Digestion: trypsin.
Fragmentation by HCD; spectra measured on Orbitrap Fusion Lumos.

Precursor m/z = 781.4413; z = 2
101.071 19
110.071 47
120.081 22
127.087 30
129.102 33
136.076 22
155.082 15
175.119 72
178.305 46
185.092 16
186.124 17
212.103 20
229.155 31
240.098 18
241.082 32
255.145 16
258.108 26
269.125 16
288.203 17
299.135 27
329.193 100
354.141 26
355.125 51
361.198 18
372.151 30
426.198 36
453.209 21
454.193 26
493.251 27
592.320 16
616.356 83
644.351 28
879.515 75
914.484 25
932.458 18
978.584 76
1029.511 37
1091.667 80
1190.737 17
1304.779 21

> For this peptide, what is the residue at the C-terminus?
It is arginine (R).

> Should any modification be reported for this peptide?
No, there is none to report.

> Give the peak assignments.
101.071 (a1), 110.071 (Imm-H), 175.119 (y1), 240.098 (b2-H2O), 241.082 (b2-NH3), 258.108 (b2), 288.203 (y2), 354.141 (b3-H2O), 355.125 (b3-NH3), 372.151 (b3), 453.209 (b4-H2O), 454.193 (b4-NH3), 879.515 (y8), 978.584 (y9), 1091.667 (y10), 1190.737 (y11), 1304.779 (y12)

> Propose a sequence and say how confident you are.
QENVLVVGHQAVLR
Estimated confidence: 99%